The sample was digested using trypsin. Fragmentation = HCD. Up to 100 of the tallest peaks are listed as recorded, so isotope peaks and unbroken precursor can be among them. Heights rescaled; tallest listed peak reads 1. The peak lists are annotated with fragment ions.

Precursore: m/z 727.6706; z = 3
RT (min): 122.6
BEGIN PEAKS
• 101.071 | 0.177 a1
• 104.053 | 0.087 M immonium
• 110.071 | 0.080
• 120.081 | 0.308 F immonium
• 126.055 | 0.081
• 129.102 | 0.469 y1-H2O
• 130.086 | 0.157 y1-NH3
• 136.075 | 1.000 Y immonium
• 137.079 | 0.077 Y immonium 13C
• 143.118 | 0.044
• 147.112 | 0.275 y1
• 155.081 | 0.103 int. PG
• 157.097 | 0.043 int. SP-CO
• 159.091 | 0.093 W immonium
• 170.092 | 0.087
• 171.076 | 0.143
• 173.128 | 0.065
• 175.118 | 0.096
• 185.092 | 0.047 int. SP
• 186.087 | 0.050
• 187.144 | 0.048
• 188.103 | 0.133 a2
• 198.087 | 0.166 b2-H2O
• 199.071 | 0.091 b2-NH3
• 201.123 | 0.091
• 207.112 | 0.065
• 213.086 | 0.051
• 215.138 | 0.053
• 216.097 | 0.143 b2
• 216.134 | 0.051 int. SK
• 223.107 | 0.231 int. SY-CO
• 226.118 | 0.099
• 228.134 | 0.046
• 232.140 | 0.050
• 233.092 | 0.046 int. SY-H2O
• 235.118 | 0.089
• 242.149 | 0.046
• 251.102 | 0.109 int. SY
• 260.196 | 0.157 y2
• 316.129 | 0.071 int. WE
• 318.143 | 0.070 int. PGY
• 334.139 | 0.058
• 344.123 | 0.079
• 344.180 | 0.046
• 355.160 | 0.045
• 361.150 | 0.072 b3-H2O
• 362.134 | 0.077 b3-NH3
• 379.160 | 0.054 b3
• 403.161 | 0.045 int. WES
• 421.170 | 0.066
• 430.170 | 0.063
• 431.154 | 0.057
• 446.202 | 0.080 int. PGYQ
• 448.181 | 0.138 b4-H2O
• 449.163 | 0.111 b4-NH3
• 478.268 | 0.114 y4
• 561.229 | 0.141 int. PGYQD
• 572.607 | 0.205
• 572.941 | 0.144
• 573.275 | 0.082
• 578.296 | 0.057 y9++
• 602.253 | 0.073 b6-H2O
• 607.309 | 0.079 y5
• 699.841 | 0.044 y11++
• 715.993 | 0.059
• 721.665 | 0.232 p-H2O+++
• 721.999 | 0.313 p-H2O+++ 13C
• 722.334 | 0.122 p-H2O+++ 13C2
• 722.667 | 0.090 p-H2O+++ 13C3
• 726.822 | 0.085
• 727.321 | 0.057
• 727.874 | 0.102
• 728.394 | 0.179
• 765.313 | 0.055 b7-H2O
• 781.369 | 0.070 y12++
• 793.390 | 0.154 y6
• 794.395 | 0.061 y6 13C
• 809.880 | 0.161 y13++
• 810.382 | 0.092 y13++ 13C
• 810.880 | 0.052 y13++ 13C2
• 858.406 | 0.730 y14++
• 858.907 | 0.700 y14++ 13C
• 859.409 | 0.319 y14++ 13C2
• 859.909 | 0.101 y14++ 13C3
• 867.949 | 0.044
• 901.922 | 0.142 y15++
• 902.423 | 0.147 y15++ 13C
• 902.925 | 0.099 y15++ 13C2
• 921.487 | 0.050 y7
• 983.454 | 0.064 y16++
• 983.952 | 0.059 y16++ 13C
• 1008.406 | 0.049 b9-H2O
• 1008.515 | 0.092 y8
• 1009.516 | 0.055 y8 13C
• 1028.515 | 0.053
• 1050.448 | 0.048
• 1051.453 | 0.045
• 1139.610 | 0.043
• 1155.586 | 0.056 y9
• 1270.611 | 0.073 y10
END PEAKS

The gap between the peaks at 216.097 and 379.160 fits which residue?
The gap amounts to 163.063; the matching residue is tyrosine (Y) at residue mass 163.063.

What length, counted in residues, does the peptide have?
18 residues in total.

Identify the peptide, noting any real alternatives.
QSYSPGYQDFSKWESMLK
Posterior probability: 99%
Other possibilities: none

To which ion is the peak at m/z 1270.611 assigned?
At m/z 1270.611: y10, corresponding to the last 10 residues (DFSKWESMLK), charge 1+.

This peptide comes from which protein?
Centrosomal protein of 85 kDa-like (CEP85L, Q5SZL2), residues 348 to 365.

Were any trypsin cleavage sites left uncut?
Uncut after K12; total 1.

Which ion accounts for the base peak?
The identity of the m/z 136.075 peak is Y immonium: the immonium ion of tyrosine.